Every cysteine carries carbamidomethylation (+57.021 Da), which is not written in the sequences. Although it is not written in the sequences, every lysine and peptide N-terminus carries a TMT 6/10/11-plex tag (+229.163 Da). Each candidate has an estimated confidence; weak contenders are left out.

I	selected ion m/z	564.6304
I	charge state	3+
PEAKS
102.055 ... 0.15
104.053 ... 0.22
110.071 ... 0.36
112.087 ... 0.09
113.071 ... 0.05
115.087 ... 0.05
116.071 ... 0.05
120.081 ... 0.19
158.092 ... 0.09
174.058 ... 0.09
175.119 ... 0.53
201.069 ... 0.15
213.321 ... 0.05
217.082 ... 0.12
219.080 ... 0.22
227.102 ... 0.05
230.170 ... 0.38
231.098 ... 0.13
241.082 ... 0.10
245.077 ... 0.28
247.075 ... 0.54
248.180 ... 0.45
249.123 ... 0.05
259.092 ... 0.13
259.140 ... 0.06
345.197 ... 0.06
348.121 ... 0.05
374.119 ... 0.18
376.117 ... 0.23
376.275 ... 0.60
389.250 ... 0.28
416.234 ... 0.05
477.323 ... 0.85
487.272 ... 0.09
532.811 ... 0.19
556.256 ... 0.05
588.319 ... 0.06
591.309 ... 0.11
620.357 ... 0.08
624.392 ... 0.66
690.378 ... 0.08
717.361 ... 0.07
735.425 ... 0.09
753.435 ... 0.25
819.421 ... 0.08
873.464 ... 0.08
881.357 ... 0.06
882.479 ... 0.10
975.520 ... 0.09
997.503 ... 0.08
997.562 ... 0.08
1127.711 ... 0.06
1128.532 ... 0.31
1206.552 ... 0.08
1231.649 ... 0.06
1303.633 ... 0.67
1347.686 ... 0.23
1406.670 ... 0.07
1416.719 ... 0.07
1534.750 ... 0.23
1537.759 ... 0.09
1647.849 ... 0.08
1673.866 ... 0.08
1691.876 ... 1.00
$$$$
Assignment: DAATEREVSDLTR
How sure: almost certain
Modified residues: only the fixed ones
Mass error: +0.3 ppm
Explained intensity: 35%
Observed mass: 1690.869 Da
What each peak is: immonium E = 102.055, immonium R-17 = 112.087, y1-17 = 158.092, y1 = 175.119, cleaved tag = 230.170, y2-17 = 259.140, b1 = 345.197, y3 = 389.250, b2 = 416.234, b3 = 487.272, b4 = 588.319, y5 = 591.309, y6 = 690.378, b5 = 717.361, y7 = 819.421, b6 = 873.464, y8 = 975.520, b10 = 1303.633, y12 = 1347.686, b11 = 1416.719, p = 1691.876

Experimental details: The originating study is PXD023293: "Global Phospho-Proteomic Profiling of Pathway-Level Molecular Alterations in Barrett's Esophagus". Origin (species): Homo sapiens. Recorded for this sample: material: esophageal biopsy; multiplexed: Barrett's esophagus, paired adjacent normal and non-Barrett's control biopsies. Proteolysis: trypsin. Acquisition instrument: Q Exactive HF-X. Fragment peaks have been charge-reduced to 1+ wherever their charge could be determined.